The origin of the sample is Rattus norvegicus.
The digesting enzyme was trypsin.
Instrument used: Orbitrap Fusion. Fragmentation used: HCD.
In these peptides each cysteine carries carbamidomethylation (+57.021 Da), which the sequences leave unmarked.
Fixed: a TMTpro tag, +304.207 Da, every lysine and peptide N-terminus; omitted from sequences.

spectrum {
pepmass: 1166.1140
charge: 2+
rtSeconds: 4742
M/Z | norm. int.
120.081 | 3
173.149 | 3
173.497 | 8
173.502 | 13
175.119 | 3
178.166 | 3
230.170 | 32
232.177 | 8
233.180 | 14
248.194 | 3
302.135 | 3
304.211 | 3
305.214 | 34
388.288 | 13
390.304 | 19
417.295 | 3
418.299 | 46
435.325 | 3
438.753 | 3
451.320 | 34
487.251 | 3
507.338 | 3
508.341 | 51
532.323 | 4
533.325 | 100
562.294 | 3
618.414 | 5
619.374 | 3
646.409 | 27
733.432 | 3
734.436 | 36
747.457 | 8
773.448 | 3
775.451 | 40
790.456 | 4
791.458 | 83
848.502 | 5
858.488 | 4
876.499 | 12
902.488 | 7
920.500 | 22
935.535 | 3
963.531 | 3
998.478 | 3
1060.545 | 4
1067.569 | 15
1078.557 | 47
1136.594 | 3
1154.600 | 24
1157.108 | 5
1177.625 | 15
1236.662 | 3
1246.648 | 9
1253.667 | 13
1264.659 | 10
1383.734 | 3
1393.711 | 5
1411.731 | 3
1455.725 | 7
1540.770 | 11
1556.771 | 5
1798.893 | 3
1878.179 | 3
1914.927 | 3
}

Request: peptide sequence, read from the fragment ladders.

The 2+ precursor ion, m/z 1166.1140, has neutral mass 2330.213 Da.

We read the y series from the C-terminus, starting from water plus a proton (19.018):
y1 451.320: +432.302 = K(+304.21)
y2 508.341: +57.021 = G
y4 734.436: +226.095 = a gap that fits E + P (order open)
y5 791.458: +57.022 = G
y6 920.500: +129.042 = E
y7 1067.569: +147.069 = F
y8 1154.600: +87.031 = S
y9 1253.667: +99.067 = V
y11 1455.725: +202.058 = a gap that fits A + M, or D + S (order open)
y12 1556.771: +101.046 = T
y14 1798.893: +242.122 = a gap that fits E + L/I (order open)
Step from the last y ion to MH+: 532.33 = a gap that fits D + L/I, or E + V, after taking off the terminal +304.21 (order open)

b series, read from the N-terminus, beginning at a proton (1.007):
b1 418.299: +417.292 = L/I with the terminal +304.21
b2 533.325: +115.026 = D
b3 646.409: +113.084 = L/I
b4 775.451: +129.042 = E
b5 876.499: +101.048 = T
b6 963.531: +87.032 = S
b7 1078.557: +115.026 = D
b8 1177.625: +99.068 = V
b9 1264.659: +87.034 = S
b10 1411.731: +147.072 = F
b11 1540.770: +129.039 = E

So far the sequence reads LDLETSDVSFEG<gap 226.095>GK, with masses in place of the unread parts. Each L may be isoleucine.

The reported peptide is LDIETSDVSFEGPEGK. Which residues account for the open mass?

The gap of 226.095 is PE, calculated 226.095.
Calculated mass 2330.214 Da; observed 2330.213 Da.

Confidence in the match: 0.99
Ions assigned: 120.081: imm(F), 302.135: internal SDV, 305.214: cleaved tag, 390.304: a1, 418.299: b1, 451.320: y1, 508.341: y2, 533.325: b2, 618.414: a3, 619.374: y3-H2O, 646.409: b3, 734.436: y4, 747.457: a4, 773.448: y5-H2O, 775.451: b4, 791.458: y5, 848.502: a5, 858.488: b5-H2O, 876.499: b5, 902.488: y6-H2O, 920.500: y6, 935.535: a6, 963.531: b6, 1060.545: b7-H2O, 1067.569: y7, 1078.557: b7, 1136.594: y8-H2O, 1154.600: y8, 1157.108: parent-H2O^2+, 1177.625: b8, 1236.662: a9, 1246.648: b9-H2O, 1253.667: y9, 1264.659: b9, 1383.734: a10, 1393.711: b10-H2O, 1411.731: b10, 1455.725: y11, 1540.770: b11, 1556.771: y12, 1798.893: y14